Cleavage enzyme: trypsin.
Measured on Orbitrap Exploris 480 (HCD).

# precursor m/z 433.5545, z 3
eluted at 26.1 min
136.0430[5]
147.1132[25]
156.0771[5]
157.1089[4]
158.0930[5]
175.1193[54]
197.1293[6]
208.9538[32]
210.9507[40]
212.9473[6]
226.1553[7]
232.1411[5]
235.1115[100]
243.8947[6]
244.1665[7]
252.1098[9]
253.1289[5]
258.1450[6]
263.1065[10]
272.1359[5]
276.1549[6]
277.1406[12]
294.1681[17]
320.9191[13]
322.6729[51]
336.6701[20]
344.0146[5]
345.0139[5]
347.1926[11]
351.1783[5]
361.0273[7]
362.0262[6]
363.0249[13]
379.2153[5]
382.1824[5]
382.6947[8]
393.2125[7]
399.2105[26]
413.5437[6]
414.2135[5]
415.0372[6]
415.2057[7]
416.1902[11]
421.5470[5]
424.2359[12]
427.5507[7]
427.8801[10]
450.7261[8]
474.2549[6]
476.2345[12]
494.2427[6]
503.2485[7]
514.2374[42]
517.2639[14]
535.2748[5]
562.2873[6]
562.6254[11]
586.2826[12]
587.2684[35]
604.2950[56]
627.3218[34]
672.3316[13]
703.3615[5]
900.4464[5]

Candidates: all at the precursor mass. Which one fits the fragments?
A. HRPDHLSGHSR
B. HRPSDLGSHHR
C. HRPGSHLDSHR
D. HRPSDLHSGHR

Answer C: HRPGSHLDSHR.

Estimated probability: 0.99
Fragment assignments: 157.1089 = y1-18, 158.0930 = y1-17, 175.1193 = y1, 276.1549 = b2-18, 277.1406 = b2-17, 294.1681 = b2, 336.6701 = b6^2+, 382.1824 = y3-17, 382.6947 = y6^2+, 393.2125 = b7^2+, 399.2105 = y3, 427.5507 = parent-18^3+, 427.8801 = parent-17^3+, 450.7261 = b8^2+, 494.2427 = b9^2+, 503.2485 = y9^2+, 514.2374 = y4, 517.2639 = b5-18, 535.2748 = b5, 627.3218 = y5, 672.3316 = b6, 900.4464 = b8